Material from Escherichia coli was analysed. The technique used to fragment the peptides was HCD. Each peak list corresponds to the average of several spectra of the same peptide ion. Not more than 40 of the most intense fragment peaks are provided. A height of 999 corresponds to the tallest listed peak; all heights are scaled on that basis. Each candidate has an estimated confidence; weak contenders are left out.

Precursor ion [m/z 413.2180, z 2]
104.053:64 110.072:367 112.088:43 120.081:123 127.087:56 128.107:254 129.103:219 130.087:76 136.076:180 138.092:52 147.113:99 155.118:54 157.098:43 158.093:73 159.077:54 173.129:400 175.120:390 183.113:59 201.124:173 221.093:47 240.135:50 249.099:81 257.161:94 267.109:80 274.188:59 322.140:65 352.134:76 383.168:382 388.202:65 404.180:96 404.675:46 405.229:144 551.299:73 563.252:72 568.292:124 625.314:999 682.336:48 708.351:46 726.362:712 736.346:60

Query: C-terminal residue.
R = arginine.

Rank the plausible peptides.
VTGYMVR
Chance of being right: 0.99

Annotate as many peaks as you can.
ion	m/z
y1	175.120
y2	274.188
y3	405.229
y4	568.292
y5	625.314
y6	726.362
b2	201.124
y1-17	158.093
y2-17	257.161
y3-17	388.202
y6-18	708.351
b2-18	183.113
b3-18	240.135
a2	173.129
internal TG	159.077
internal GY	221.093
internal TGY	322.140
internal GYM	352.134
M immonium	104.053
R-17 immonium	112.088
Y immonium	136.076

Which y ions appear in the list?
y1, y2, y3, y4, y5 and y6.

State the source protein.
Uncharacterized protein YjjI (yjjI, P37342), residues 463 to 469.

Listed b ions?
b2.

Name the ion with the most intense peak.
The peak at m/z 625.314 comes from y5, that is, the last 5 residues (GYMVR), charge 1+.